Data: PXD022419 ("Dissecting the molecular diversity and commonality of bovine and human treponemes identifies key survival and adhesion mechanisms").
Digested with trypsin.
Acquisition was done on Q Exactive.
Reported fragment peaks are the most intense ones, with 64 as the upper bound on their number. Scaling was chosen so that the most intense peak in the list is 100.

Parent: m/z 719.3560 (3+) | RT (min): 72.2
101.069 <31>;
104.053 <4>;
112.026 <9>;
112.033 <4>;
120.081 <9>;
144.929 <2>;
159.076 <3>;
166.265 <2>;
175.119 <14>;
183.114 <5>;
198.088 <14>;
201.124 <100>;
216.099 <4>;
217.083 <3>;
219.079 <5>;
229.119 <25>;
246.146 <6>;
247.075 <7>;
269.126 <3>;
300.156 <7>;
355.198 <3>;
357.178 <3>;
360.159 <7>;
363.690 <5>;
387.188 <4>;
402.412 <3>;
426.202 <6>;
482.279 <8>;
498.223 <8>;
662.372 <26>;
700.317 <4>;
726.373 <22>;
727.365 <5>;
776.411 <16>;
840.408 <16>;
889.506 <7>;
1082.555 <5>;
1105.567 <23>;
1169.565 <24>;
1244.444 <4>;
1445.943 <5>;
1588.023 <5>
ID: DLQSAIDMLSEINPM(ox)LGHR (90%)
PTMs: oxidation on M15; Theoretical neutral mass: 2155.0402 Da; Error: +2.8 ppm; Explained intensity: 76%; Bonds covered: 8 of 18; Protein match: Pyruvate, phosphate dikinase (TPE_0041, S6A7R4); Residues: 641-659; Measured neutral mass: 2155.046 Da
Interpreted peaks:
175.12 → y1+
482.28 → y4+
726.37 → y6+
363.69 → y6++
840.41 → y7+
1082.56 → y9+
1169.57 → y10+
229.12 → b2+
357.18 → b3+
662.37 → y6-CH4SO+
889.51 → y8-CH4SO+
426.20 → b4-H2O+
498.22 → b5-NH3+
201.12 → a2+
159.08 → internal SA
198.09 → internal QS-H2O
216.10 → internal QS
217.08 → internal SE
219.08 → internal DM-CO
247.08 → internal DM
300.16 → internal AID
360.16 → internal IDM
387.19 → internal SAID
101.07 → imm. Q
104.05 → imm. M